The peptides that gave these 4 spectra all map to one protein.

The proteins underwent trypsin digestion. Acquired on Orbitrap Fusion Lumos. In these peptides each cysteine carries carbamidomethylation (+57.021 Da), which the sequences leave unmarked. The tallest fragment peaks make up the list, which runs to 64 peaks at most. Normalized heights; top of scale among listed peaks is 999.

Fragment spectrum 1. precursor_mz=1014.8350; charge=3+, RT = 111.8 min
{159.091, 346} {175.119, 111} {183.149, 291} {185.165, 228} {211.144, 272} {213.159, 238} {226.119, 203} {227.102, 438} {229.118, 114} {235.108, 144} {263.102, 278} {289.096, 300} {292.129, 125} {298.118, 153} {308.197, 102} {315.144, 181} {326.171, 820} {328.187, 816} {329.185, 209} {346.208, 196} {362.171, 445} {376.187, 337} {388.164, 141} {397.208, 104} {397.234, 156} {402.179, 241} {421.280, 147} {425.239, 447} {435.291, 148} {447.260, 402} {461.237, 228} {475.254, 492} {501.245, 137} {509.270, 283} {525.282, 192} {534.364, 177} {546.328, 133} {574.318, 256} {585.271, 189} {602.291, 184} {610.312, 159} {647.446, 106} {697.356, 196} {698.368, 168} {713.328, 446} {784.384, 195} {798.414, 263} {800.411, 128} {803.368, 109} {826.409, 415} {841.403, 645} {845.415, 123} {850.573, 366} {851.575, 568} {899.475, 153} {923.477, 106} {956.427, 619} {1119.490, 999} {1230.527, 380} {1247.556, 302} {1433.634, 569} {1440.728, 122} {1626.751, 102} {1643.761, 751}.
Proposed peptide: VLDFVPEVVCQLPIWQYDGSSTYQAK [99%]
Matched peaks: y3 = 346.208, y4 = 509.270, y5 = 610.312, y6 = 697.356, y7 = 784.384, y8 = 841.403, y9 = 956.427, y10 = 1119.490, y11 = 1247.556, y12 = 1433.634, y14 = 1643.761, b2 = 213.159, b3 = 328.187, b4 = 475.254, b5 = 574.318, b7 = 800.411, b8 = 899.475, y3-NH3 = 329.185, y11-NH3 = 1230.527, y14-NH3 = 1626.751, a2 = 185.165, a4 = 447.260, a5 = 546.328, int LP-CO = 183.149, int LP = 211.144, int PE = 227.102, int LD = 229.118, int DF-CO = 235.108, int DF = 263.102, int CQ = 289.096, int QY = 292.129, int WQ = 315.144, int VPE = 326.171, int DFV = 362.171, int LDF = 376.187, int VCQ = 388.164, int CQL = 402.179, int VPEV = 425.239, int VCQL = 501.245, int PIWQ = 525.282, int PEVVC = 585.271, int PEVVCQ = 713.328, int PIWQYD = 803.368, immonium W = 159.091

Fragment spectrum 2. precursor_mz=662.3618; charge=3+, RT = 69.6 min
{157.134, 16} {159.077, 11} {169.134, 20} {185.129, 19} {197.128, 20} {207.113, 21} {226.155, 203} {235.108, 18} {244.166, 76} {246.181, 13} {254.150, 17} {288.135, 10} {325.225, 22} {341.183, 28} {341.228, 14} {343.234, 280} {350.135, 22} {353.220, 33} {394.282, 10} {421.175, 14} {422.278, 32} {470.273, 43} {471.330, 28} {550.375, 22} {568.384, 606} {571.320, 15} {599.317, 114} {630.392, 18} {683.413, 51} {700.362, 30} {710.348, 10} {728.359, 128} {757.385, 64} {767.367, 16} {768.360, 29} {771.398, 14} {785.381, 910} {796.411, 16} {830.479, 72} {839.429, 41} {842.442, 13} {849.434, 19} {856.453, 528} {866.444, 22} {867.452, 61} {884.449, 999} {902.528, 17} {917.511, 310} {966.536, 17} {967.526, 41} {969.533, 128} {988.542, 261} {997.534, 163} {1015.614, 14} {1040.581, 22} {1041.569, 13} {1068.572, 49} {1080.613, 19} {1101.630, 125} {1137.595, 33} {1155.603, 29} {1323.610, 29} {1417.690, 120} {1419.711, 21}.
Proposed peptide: RIAEEEGVIASFDPKPVK [99%]
Matched peaks: y2 = 246.181, y3 = 343.234, y4 = 471.330, y5 = 568.384, y6 = 683.413, y7 = 830.479, y8 = 917.511, y9 = 988.542, y10 = 1101.630, b3 = 341.228, b4 = 470.273, b5 = 599.317, b6 = 728.359, b7 = 785.381, b8 = 884.449, b9 = 997.534, b10 = 1068.572, b11 = 1155.603, b13 = 1417.690, y3-H2O = 325.225, b6-H2O = 710.348, b7-H2O = 767.367, b7-NH3 = 768.360, b8-H2O = 866.444, b11-H2O = 1137.595, a5 = 571.320, a6 = 700.362, a7 = 757.385, a8 = 856.453, a9 = 969.533, a10 = 1040.581, int IA-CO = 157.134, int AS = 159.077, int PV-CO = 169.134, int IA = 185.129, int PV = 197.128, int SF-CO = 207.113, int PK = 226.155, int SF = 235.108, int DPK = 341.183, int SFD = 350.135, int ASFD = 421.175, int PKPV = 422.278

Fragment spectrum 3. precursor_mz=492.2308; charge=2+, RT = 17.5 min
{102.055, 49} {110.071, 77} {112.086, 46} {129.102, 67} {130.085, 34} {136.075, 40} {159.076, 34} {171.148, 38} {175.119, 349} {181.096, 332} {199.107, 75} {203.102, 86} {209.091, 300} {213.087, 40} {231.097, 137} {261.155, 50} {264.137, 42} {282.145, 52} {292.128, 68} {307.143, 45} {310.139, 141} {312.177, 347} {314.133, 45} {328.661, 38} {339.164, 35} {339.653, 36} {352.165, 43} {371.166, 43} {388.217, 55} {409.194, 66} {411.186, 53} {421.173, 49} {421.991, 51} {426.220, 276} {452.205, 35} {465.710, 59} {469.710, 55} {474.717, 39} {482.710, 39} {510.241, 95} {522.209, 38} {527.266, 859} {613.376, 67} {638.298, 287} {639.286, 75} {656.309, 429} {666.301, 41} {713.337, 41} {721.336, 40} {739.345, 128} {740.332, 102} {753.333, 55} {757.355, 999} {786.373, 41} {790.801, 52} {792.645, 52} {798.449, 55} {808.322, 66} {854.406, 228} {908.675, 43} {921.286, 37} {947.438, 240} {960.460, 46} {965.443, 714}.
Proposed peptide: EPTETNHR [99%]
Matched peaks: y1 = 175.119, y2 = 312.177, y3 = 426.220, y4 = 527.266, y4^2+ = 264.137, y5 = 656.309, y5^2+ = 328.661, y6 = 757.355, y7 = 854.406, y3-NH3 = 409.194, y4-NH3 = 510.241, y5-H2O = 638.298, y5-NH3 = 639.286, y6-H2O = 739.345, y6-NH3 = 740.332, b2-H2O = 209.091, b3-H2O = 310.139, a1 = 102.055, a2 = 199.107, int TE-CO = 203.102, int TE-H2O = 213.087, int TE = 231.097, immonium H = 110.071, immonium R-NH3 = 112.086

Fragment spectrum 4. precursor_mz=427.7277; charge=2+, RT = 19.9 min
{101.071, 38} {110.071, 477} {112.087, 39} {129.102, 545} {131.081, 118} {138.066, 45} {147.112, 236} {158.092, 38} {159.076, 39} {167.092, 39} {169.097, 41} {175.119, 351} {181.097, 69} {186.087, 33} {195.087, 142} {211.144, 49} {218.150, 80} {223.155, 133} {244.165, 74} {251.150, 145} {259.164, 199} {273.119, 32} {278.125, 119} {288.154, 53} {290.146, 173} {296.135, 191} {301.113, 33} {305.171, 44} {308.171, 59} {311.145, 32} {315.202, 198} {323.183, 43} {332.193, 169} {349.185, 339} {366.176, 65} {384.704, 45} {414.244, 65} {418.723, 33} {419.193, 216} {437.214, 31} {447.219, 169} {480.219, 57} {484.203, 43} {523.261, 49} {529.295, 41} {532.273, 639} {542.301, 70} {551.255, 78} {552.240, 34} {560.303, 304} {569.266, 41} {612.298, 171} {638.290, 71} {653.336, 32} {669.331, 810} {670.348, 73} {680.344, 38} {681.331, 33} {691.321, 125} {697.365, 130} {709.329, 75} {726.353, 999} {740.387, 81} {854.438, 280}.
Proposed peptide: KGHLEDR [99%]
Matched peaks: y1 = 175.119, y2 = 290.146, y3 = 419.193, y4 = 532.273, y5 = 669.331, y6 = 726.353, b3 = 323.183, b6 = 680.344, y1-NH3 = 158.092, y2-NH3 = 273.119, y6-NH3 = 709.329, b2-NH3 = 169.097, b3-H2O = 305.171, precursor-H2O^2+ = 418.723, int GH-CO = 167.092, int GH = 195.087, int HL-CO = 223.155, int HL = 251.150, int GHL = 308.171, int GHLE = 437.214, immonium H = 110.071, immonium R-NH3 = 112.087

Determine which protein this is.
Glutamine synthetase (g.12758, A0A1B6FKB6, Cuerna arida).

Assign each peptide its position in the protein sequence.
VLDFVPEVVCQLPIWQYDGSSTYQAK (77-102), EPTETNHR (138-145), RIAEEEGVIASFDPKPVK (258-275), KGHLEDR (365-371).

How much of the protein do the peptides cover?
15% of the protein: 59 of 394 residues.